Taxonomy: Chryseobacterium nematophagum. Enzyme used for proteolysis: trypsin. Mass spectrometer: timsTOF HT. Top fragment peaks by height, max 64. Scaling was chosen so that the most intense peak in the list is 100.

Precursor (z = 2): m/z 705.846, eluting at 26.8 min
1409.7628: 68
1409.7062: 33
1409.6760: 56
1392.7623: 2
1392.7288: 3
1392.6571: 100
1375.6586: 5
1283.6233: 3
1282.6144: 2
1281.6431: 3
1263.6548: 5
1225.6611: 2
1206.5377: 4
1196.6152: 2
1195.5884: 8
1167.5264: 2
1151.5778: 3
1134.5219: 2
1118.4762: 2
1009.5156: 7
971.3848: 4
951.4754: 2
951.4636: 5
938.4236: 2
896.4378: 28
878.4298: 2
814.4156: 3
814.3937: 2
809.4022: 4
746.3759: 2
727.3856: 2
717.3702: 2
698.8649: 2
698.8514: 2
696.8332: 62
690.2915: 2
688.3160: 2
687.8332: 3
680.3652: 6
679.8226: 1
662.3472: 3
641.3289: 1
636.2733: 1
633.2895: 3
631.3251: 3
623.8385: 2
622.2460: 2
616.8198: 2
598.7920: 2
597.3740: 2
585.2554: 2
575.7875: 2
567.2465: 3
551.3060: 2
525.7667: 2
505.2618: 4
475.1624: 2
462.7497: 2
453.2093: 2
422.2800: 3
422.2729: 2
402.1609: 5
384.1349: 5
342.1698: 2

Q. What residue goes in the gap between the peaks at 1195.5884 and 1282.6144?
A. Gap 87.0260: serine (S), residue mass 87.0320.

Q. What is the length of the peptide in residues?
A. Residues: 12.

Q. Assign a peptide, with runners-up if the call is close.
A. {"QSGEISEEEFKK": "99%"}

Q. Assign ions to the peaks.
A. b4 = 402.16, y3 = 422.27, int. SEEE = 475.16, y8(2+) = 505.26, b6-NH3 = 585.26, y11-NH3(2+) = 633.29, y5-H2O = 662.35, y5 = 680.37, parent-H2O(2+) = 696.83, y6 = 809.40, y7-H2O = 878.43, y7 = 896.44, b9-H2O = 971.38, y8 = 1009.52, b10-H2O = 1118.48, y10 = 1195.59, y11 = 1282.61, y11 M+1 = 1283.62

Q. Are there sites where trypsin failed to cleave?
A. The enzyme failed to cut after K11, giving a count of 1.

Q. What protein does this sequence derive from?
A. Metalloprotease (D1632_01470, A0A3M7LD28), residues 282 to 293 (shared; other genes: 1).

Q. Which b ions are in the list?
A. b4.